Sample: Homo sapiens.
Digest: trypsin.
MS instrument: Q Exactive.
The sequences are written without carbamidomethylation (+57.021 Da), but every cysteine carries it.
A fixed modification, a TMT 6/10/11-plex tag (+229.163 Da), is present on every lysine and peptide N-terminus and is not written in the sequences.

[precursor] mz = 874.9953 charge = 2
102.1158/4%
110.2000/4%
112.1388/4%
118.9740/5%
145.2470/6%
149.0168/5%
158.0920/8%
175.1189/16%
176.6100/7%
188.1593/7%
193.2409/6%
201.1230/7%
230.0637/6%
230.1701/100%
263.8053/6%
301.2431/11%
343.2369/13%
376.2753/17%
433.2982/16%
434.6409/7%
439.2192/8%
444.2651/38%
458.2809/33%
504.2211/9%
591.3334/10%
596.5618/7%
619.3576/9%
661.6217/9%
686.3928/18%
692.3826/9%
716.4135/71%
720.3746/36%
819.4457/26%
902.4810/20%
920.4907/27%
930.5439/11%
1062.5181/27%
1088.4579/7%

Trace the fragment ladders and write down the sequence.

Precursor m/z 874.9953, charge 2+, neutral mass 1747.976 Da.

y ions, from the C-terminus, starting at water plus a proton (19.018):
y1 376.2753: +357.2575 = K(+229.16)
y2 433.2982: +57.0229 = G
y 619.3576: +186.0594 = a gap, perhaps W, or A + D, or E + G
y 716.4135: +97.0559 = P
y 930.5439: +214.1304 = a gap, perhaps L/I + T
The last y ion falls 818.44 short of MH+, which corresponds to a gap (residues unknown)

We read the b series from the N-terminus, starting from a proton (1.007):
b2 444.2651: +443.2578 = a gap, perhaps D + V, after taking off the terminal +229.16
b3 591.3334: +147.0683 = F
b4 720.3746: +129.0412 = E
b5 819.4457: +99.0711 = V
b6 920.4907: +101.0450 = T

Across the two ladders, b 920.4907 to the complement of y 716.4135: 113.09 = L/I

Reading, N- to C-terminus: <443.2578>FEVTLP<186.0594>GK (unresolved stretches are given as masses). Leu and Ile weigh the same, so both are written L.

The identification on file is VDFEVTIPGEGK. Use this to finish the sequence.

[TMT6plex]-VD weighs 443.258, for the gap of 443.2578.
GE weighs 186.064, for the gap of 186.0594.
The peptide's calculated mass is 1747.976 Da.

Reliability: 99%
Identified fragments: 201.1230 (VT internal); 230.1701 (cleaved tag); 301.2431 (a(1)); 376.2753 (y(1)); 433.2982 (y(2)); 444.2651 (b(2)); 591.3334 (b(3)); 619.3576 (y(4)); 692.3826 (a(4)); 716.4135 (y(5)); 720.3746 (b(4)); 819.4457 (b(5)); 902.4810 (b(6)-H2O); 920.4907 (b(6)); 930.5439 (y(7))